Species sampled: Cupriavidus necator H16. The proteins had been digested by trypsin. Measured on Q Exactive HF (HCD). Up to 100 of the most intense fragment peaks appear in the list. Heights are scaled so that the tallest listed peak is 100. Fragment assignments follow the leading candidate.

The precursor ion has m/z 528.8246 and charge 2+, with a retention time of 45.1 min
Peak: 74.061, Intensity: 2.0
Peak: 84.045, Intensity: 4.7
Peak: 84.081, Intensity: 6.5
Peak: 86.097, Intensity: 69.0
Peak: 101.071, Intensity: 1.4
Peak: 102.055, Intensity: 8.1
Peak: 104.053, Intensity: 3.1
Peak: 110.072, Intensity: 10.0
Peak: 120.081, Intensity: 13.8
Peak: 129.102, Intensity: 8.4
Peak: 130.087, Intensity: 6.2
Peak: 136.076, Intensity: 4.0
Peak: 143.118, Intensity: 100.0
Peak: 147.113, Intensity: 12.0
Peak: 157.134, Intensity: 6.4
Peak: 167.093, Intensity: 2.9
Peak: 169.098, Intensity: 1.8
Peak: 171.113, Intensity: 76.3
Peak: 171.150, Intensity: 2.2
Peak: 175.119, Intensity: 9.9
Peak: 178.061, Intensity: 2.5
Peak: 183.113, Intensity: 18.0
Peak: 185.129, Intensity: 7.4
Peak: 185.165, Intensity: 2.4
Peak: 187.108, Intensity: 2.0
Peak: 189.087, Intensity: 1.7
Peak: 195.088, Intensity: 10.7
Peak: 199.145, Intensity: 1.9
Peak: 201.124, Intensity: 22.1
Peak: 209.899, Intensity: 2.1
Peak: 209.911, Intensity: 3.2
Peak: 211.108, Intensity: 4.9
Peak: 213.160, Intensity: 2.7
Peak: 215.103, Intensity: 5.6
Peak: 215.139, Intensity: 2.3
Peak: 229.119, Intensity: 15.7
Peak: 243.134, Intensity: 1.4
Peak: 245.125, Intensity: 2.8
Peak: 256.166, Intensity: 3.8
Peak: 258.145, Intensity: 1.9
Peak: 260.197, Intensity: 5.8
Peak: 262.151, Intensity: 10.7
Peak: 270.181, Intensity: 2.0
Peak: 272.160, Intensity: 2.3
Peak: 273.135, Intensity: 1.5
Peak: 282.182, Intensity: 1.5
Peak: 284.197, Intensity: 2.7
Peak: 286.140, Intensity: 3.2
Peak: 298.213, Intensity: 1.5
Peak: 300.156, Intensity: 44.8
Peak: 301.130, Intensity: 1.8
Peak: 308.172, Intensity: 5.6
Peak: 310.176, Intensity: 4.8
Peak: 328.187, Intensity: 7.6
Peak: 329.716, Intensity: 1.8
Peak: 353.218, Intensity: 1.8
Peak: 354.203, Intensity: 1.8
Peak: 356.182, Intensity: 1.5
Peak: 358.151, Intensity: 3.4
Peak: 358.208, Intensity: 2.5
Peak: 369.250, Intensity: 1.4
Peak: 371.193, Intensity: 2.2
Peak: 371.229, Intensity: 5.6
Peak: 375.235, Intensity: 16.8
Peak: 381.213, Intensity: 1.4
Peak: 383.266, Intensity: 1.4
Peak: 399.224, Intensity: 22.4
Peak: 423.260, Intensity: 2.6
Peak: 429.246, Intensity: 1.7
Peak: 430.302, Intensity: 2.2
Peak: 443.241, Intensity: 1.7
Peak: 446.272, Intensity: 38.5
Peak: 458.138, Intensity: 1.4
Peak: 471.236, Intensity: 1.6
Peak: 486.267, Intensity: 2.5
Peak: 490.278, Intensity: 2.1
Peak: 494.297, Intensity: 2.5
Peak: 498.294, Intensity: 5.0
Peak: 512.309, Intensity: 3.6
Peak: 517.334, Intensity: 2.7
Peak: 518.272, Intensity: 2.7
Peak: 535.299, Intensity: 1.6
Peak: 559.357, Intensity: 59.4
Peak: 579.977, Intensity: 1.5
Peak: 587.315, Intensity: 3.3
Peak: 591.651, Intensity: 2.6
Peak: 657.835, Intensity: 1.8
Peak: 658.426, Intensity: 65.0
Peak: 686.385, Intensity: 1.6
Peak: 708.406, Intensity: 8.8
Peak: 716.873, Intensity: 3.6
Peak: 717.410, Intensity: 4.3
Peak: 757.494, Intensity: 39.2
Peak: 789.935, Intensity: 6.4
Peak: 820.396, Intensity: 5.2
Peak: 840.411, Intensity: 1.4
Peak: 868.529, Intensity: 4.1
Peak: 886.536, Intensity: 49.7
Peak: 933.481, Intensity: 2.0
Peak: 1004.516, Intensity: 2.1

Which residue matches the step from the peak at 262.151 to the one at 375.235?
Delta = 113.084; match: leucine or isoleucine (L/I) (residue mass 113.084).

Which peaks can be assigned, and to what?
175.119 [y1 +R], 262.151 [y2 +S], 375.235 [y3 +L], 446.272 [y4 +A], 559.357 [y5 +L], 658.426 [y6 +V], 329.716 [y6²⁺], 757.494 [y7 +V], 886.536 [y8 +E], 171.113 [b2 +AV], 300.156 [b3 +E], 399.224 [b4 +V], 498.294 [b5 +V], 245.125 [y2-NH3], 358.208 [y3-NH3], 429.246 [y4-NH3], 868.529 [y8-H2O], 381.213 [b4-H2O], 143.118 [a2], 272.160 [a3], 371.229 [a4], 157.134 [int LA-CO], 171.150 [int VV-CO], 183.113 [int LS-H2O], 185.129 [int LA], 185.165 [int VL-CO], 199.145 [int VV], 201.124 [int LS], 211.108 [int VE-H2O], 213.160 [int VL], 229.119 [int VE], 284.197 [int VLA], 298.213 [int LAL], 310.176 [int VEV-H2O], 328.187 [int VEV], 383.266 [int VVLA], 84.045 [E-H2O immonium], 86.097 [L/I immonium], 102.055 [E immonium]

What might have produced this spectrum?
* AVEVVLALSR, 99%

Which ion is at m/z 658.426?
Assignment for m/z 658.426: y6, i.e. the last 6 residues (VLALSR), charge 1+.

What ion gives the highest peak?
Identity of m/z 143.118: a2 - the first 2 residues (AV), charge 1+, minus CO.

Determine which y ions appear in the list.
y1, y2, y3, y4, y5, y6, y7 and y8.